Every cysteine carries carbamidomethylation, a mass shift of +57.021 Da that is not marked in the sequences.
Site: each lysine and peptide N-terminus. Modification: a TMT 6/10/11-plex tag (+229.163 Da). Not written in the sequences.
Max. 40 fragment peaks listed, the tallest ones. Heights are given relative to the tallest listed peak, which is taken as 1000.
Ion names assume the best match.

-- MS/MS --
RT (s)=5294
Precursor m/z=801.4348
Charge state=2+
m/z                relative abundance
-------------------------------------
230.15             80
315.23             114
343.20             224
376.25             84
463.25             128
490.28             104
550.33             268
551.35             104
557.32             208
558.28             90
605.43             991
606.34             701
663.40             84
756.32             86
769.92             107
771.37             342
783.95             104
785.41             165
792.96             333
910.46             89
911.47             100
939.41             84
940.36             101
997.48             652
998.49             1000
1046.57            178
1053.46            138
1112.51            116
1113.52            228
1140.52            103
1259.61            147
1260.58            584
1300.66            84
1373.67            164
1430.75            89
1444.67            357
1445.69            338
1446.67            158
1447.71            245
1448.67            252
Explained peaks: 605.43 (b_3), 997.48 (y_7), 550.33 (y_3), 343.20 (b_1), 1259.61 (y_9), 463.25 (y_2), 1112.51 (y_8), 315.23 (a_1), 490.28 (b_2), 551.35 (y_3 M+1), 910.46 (y_6), 939.41 (b_6), 663.40 (y_4), 376.25 (y_1)
Proposed sequence: IFDSSCISSK 99%
Modified residues: only the fixed ones
Elemental formula: C64[13C]8H118N14[15N]2O22S
Monoisotopic mass: 1600.8536 Da
Error: +0.9 ppm
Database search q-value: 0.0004
From protein: WD repeat-containing protein 76 (WDR76, Q9H967)
Protein's organism: Homo sapiens
Neutral mass: 1600.855 Da
Order not fixed by the main ion series: S5-C6

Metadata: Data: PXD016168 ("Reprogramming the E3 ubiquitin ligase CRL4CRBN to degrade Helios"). organism=Homo sapiens. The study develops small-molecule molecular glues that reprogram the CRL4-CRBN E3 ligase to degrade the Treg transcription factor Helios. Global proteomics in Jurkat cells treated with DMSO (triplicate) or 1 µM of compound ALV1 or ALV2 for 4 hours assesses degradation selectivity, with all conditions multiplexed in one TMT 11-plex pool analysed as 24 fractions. Conditions of this sample: run type: fraction series; strain: Jurkat; material: cells; health: T-cell acute lymphoblastic leukemia cell line; time: 4 hours; tmt channels: vehicle (DMSO) x3, ALV1 1 µM, ALV2 1 µM; fraction: 2. The sample was digested using trypsin. How were the spectra acquired? On Orbitrap Fusion Lumos, using CID. Fragment tolerance: 0.5 m/z.